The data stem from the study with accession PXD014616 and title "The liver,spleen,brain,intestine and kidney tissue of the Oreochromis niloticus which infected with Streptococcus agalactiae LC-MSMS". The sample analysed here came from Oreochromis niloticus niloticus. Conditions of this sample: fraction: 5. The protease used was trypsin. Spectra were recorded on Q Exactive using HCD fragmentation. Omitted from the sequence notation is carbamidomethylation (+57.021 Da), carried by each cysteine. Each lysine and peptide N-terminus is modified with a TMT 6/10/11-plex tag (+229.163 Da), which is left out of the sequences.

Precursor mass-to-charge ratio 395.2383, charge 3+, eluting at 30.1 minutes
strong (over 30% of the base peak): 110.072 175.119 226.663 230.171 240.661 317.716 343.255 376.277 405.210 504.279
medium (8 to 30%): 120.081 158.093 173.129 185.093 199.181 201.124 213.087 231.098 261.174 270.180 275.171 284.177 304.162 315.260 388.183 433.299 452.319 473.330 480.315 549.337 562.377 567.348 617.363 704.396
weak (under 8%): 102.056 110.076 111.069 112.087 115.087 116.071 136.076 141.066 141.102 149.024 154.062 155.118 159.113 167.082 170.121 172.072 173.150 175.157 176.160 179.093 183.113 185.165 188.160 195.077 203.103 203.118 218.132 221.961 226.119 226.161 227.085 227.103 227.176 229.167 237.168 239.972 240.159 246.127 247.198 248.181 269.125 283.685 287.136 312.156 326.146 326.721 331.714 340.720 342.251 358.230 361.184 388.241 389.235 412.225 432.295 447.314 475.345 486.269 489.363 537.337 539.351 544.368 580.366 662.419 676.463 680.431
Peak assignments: y1 at 175.119; y2 at 304.162; y3 at 405.210; y4 at 504.279; y5 at 617.363; y6 at 704.396; b1 at 343.255; b2 at 480.315; b2++ at 240.661; b3 at 567.348; b3++ at 284.177; b4 at 680.431; b4++ at 340.720; y1-NH3 at 158.093; y2-NH3 at 287.136; y3-NH3 at 388.183; y4-H2O at 486.269; y7-H2O++ at 412.225; b3-H2O at 549.337; b3-H2O++ at 275.171; b4-H2O at 662.419; b4-H2O++ at 331.714; a1 at 315.260; a2 at 452.319; a3 at 539.351; prec-H2O+++ at 389.235; int SL-CO at 173.129; int SL-H2O at 183.113; int SL at 201.124; int TE-CO at 203.103; int TE-H2O at 213.087; int TE at 231.098; imm E at 102.056; imm H at 110.072; imm R-NH3 at 112.087; tag ion at 230.171
Top hit: LHSLVTER [confident, 99%]
Elemental formula: C49[13C]4H91N14[15N]O15
Theoretical neutral mass: 1182.6924 Da
Bonds covered: 7 of 7
Source protein: Large ribosomal subunit protein mL45 (MRPL45, I3IU41)
Residues: 165-172
Order taken from the database: none